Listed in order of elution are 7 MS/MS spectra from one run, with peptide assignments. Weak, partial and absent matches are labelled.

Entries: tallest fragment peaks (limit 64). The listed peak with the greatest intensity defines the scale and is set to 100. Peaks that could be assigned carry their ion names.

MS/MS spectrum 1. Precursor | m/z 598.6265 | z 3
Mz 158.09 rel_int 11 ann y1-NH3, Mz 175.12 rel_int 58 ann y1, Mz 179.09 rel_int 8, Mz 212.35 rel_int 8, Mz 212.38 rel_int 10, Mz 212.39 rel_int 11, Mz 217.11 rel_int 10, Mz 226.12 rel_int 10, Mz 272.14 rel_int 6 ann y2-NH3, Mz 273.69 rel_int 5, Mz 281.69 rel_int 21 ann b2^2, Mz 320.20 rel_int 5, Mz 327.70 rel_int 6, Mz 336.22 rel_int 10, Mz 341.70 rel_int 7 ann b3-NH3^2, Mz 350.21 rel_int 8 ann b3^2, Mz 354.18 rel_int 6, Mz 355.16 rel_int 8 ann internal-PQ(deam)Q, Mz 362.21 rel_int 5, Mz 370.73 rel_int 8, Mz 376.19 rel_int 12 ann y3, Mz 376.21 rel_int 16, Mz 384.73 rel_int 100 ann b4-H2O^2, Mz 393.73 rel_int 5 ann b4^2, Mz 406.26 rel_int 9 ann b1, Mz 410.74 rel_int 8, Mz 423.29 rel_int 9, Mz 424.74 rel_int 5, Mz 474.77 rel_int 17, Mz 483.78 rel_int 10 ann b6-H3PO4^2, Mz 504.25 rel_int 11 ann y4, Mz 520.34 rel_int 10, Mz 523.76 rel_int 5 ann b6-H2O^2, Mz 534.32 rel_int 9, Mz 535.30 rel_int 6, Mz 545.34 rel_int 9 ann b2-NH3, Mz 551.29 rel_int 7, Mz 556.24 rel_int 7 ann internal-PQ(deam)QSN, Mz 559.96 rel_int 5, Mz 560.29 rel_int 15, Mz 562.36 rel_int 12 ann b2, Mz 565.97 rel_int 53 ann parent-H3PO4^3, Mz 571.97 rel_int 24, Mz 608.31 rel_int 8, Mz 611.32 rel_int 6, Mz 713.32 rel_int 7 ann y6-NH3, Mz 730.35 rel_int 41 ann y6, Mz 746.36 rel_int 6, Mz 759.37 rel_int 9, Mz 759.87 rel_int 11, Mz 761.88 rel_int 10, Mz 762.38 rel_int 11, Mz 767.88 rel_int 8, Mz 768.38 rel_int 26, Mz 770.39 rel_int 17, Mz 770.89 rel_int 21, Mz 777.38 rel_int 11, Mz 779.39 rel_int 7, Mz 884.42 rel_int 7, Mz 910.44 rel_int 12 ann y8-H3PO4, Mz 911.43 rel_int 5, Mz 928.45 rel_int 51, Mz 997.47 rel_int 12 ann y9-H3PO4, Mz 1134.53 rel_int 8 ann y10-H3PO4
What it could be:
- (tmtpro)-TRHSPT(ph)PQ(deam)QSNR [about even, 55%]
- (tmtpro)-TRHSPT(ph)PQQ(deam)SNR [less likely, 10%]
Measured neutral mass: 1792.858 Da

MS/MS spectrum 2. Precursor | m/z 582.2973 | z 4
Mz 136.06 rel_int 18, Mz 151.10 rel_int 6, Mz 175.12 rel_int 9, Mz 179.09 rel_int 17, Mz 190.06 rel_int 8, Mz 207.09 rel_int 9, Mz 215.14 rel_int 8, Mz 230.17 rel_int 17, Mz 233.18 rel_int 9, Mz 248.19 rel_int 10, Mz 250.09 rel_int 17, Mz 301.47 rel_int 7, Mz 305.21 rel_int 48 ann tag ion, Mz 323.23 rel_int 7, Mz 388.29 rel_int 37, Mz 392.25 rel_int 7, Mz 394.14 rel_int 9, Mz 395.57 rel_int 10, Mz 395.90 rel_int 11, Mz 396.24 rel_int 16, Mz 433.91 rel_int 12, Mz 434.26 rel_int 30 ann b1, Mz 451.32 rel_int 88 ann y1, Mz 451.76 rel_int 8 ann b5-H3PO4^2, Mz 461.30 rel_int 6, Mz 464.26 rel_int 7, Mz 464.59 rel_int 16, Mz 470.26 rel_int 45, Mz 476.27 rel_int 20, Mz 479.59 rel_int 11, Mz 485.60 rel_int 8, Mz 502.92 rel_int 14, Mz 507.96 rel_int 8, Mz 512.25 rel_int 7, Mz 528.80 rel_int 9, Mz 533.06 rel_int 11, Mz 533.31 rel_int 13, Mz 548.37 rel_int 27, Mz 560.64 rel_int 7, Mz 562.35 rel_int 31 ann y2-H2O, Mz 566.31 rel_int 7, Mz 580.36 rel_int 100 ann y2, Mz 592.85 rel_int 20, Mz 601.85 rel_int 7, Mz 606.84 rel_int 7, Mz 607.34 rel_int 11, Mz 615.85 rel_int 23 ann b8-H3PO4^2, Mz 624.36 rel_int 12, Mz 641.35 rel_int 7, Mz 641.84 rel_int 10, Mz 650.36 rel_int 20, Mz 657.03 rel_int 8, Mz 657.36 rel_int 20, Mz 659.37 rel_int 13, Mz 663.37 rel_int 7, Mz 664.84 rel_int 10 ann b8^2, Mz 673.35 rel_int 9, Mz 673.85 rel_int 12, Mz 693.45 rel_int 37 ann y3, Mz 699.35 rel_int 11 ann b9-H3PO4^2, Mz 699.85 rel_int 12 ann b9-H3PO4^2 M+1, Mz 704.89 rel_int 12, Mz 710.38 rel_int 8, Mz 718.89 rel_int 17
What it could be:
- (tmtpro)-ESRRS(ph)LTNS(ph)HLEK(tmtpro) as its M+1 isotope [about even, 50%]
- (tmtpro)-ES(ph)RRSLTNS(ph)HLEK(tmtpro) as its M+1 isotope [about even, 40%]
The site of the modification is ambiguous.
Measured neutral mass: 2325.160 Da (M+1 peak)

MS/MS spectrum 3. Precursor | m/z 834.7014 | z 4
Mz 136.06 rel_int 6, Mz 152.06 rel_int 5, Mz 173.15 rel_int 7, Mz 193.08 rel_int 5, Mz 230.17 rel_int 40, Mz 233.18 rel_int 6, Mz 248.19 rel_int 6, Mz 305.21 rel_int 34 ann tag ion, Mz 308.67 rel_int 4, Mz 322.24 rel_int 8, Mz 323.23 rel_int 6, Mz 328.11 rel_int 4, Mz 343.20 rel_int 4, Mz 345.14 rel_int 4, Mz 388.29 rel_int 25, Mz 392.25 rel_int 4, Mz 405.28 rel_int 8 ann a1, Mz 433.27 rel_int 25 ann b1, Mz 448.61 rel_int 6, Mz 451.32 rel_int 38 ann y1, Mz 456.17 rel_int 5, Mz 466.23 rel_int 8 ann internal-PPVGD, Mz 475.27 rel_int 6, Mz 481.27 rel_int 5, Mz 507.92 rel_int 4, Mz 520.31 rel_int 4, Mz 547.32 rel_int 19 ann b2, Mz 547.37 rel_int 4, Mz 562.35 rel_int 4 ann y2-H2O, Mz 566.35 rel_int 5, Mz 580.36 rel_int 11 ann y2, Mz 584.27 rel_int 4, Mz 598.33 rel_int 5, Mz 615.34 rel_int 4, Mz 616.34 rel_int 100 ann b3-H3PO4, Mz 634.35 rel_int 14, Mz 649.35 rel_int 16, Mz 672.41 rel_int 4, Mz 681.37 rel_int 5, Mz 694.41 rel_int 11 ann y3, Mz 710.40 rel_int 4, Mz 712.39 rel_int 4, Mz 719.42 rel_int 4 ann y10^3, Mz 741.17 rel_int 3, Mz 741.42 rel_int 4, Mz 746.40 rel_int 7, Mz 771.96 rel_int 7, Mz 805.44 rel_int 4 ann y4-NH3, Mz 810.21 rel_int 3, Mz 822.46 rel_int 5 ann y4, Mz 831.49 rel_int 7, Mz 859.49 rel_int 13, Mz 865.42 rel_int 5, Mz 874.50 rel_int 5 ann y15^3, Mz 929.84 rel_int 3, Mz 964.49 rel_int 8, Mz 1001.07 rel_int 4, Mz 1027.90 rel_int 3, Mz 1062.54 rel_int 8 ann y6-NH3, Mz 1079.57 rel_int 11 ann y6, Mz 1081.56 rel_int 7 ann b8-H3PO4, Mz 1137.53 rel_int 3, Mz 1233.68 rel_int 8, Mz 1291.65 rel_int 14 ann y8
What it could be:
- (tmtpro)-QNS(ph)PPVGDK(tmtpro)K(tmtpro)PDQEQNEK(tmtpro) as its M+1 isotope [almost certain, 99%]
Mods: a TMTpro tag on the N-terminus, phosphorylation on S3, a TMTpro tag on K9, a TMTpro tag on K10 and a TMTpro tag on K18
Explained intensity: 50%
Backbone bonds with an ion: 10 of 17
Measured neutral mass: 3334.776 Da (M+1 peak)

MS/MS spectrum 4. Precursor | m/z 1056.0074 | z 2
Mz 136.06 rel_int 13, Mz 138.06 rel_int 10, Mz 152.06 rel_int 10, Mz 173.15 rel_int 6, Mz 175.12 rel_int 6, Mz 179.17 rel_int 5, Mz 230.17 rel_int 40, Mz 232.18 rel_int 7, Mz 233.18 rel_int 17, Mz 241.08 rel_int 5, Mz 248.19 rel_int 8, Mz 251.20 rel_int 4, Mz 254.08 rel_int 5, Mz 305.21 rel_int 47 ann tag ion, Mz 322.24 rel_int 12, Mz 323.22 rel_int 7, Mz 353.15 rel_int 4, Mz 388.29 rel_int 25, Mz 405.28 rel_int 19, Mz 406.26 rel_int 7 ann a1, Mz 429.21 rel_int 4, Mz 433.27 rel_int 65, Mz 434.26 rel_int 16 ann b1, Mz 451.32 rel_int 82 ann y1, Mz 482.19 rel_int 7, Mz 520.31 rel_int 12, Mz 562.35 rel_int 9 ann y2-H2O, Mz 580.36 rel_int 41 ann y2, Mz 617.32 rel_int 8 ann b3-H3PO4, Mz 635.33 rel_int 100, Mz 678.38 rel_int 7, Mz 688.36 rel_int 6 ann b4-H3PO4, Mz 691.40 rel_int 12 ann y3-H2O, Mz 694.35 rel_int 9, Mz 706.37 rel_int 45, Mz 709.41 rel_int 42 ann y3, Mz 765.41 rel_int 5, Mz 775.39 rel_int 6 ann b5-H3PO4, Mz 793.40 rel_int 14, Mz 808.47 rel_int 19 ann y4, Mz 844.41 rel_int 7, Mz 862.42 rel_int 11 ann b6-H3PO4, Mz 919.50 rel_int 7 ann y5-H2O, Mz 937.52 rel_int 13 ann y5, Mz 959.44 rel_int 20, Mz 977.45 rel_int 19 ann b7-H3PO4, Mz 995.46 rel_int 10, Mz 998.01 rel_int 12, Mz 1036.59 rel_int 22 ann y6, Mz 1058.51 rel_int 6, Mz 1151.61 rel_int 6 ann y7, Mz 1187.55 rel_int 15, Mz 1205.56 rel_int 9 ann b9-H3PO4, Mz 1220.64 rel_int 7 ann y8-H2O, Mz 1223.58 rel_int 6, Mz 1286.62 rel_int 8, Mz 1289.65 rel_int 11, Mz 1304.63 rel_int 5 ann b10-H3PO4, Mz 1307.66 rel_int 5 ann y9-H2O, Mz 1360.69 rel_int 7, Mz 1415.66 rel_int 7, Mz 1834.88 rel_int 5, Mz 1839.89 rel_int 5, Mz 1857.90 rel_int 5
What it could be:
- (tmtpro)-Q(deam)S(ph)NASSDVEVEEK(tmtpro) [about even, 50%]
- (tmtpro)-QS(ph)N(deam)ASSDVEVEEK(tmtpro) [about even, 40%]
Measured neutral mass: 2110.000 Da

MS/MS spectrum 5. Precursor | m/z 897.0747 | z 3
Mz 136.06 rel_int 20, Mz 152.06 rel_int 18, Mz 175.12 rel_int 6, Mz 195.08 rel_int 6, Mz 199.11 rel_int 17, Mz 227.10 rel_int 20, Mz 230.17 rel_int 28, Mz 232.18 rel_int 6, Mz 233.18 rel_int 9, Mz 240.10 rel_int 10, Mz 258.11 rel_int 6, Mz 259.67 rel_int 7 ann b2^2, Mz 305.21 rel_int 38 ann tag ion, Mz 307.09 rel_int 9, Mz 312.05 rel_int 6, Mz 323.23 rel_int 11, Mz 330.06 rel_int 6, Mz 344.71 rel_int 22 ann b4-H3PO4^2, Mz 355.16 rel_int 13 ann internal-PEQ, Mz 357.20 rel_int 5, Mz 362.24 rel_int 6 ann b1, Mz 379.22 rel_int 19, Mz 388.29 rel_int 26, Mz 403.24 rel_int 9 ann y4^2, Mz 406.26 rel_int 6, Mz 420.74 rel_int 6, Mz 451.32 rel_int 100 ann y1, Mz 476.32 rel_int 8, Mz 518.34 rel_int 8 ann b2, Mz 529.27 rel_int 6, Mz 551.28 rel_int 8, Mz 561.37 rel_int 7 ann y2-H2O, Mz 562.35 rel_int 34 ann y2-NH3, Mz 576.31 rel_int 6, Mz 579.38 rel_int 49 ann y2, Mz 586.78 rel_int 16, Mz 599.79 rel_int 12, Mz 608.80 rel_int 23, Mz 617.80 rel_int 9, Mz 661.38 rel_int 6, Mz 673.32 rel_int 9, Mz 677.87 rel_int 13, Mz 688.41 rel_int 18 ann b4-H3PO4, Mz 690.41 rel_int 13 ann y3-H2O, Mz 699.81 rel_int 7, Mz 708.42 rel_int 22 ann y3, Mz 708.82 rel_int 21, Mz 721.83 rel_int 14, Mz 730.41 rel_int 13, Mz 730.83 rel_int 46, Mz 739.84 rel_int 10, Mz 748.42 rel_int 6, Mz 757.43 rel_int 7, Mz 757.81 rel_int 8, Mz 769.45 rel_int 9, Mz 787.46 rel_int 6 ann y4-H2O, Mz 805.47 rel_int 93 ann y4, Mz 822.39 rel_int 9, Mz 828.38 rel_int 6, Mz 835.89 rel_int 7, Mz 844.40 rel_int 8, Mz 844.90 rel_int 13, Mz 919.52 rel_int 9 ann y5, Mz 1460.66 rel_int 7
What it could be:
- (tmtpro)-GRTS(ph)S(ph)TNEDEDLNPEQK(tmtpro) as its M+1 isotope [about even, 45%]
- (tmtpro)-GRTS(ph)ST(ph)NEDEDLNPEQK(tmtpro) as its M+1 isotope [less likely, 30%]
- (tmtpro)-GRT(ph)SS(ph)TNEDEDLNPEQK(tmtpro) as its M+1 isotope [less likely, 10%]
- (tmtpro)-GRT(ph)SST(ph)NEDEDLNPEQK(tmtpro) as its M+1 isotope [less likely, 10%]
The site of the modification is ambiguous.
Measured neutral mass: 2688.202 Da (M+1 peak)

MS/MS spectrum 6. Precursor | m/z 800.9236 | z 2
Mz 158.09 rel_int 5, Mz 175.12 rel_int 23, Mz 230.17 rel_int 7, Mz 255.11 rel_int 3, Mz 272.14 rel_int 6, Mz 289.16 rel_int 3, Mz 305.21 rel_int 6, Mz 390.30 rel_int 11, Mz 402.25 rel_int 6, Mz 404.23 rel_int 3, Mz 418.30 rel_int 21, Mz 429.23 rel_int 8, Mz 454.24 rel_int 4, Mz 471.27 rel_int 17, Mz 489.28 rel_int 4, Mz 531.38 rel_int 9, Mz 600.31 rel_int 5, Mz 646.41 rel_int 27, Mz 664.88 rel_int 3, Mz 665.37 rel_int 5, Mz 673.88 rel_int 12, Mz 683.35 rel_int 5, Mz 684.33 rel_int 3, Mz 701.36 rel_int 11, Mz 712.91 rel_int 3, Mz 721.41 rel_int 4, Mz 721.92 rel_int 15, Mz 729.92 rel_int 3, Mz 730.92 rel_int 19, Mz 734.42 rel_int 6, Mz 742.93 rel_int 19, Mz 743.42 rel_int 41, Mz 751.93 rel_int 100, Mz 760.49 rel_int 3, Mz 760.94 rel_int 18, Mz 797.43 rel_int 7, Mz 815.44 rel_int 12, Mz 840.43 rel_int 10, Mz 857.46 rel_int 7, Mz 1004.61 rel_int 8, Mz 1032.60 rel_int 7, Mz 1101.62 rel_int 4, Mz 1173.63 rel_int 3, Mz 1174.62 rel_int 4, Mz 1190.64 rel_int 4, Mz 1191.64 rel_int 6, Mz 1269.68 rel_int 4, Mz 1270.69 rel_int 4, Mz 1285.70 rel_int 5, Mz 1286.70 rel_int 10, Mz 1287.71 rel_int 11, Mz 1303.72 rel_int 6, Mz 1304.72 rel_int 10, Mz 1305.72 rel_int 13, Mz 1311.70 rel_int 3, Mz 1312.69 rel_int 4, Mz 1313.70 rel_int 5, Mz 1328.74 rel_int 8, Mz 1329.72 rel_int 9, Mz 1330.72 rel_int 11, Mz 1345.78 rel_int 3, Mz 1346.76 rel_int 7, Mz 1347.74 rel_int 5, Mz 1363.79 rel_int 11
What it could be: no peptide assigned
Measured neutral mass: 1599.833 Da

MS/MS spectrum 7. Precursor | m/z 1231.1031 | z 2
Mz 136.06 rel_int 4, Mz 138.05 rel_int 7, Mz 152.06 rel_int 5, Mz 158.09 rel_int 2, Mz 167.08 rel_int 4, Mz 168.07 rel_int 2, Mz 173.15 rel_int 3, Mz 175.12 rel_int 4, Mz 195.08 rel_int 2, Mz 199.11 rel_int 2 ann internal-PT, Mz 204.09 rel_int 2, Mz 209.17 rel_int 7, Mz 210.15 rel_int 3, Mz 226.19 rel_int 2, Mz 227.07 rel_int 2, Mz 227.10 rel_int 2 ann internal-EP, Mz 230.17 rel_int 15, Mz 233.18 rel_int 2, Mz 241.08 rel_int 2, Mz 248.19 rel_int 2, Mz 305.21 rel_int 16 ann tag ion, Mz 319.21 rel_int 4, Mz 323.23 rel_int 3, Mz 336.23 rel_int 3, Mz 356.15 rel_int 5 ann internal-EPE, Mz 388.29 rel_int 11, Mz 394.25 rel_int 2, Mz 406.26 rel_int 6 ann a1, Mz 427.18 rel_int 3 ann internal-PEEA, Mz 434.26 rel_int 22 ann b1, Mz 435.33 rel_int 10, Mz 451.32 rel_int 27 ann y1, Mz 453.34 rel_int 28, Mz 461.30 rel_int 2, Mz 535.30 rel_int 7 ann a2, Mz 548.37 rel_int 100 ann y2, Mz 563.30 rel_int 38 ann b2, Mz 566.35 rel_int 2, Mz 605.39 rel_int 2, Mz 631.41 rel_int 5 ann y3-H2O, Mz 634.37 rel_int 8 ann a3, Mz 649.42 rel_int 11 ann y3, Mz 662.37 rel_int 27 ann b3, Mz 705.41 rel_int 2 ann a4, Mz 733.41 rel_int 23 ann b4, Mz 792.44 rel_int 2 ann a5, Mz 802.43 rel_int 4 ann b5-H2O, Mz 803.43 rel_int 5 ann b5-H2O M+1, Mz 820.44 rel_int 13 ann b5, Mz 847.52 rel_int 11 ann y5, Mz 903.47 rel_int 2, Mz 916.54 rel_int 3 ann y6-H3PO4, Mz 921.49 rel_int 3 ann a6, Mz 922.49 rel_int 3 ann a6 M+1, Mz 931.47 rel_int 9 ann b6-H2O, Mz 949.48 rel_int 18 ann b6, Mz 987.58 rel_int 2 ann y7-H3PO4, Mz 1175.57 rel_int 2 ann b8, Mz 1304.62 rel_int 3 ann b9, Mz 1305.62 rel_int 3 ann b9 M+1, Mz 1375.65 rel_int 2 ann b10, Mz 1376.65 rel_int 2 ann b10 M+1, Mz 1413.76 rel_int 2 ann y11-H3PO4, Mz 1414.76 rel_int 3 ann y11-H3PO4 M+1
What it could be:
- (tmtpro)-EEVASEPEEAAS(ph)PTTPK(tmtpro) as its M+1 isotope [almost certain, 99%]
Mods: a TMTpro tag on the N-terminus, phosphorylation on S12 and a TMTpro tag on K17
Explained intensity: 74%
Backbone bonds with an ion: 13 of 16
Measured neutral mass: 2460.192 Da (M+1 peak)

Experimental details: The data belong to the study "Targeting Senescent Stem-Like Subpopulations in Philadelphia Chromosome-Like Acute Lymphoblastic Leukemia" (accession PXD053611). In terms of species, the sample is from Mus musculus. Conditions of this sample: run type: fraction series; material: leukemia cells from xenograft; health: CRLF2-rearranged Ph-like B-cell acute lymphoblastic leukemia; treatment: ruxolitinib in vivo; extract: TiO2 phosphopeptide enrichment; mixed channels: ruxolitinib 0, 3, 7, 28, 56 days in two xenograft models; fraction: 6. Digestion protease: trypsin. Run on Q Exactive HF, fragmented with HCD.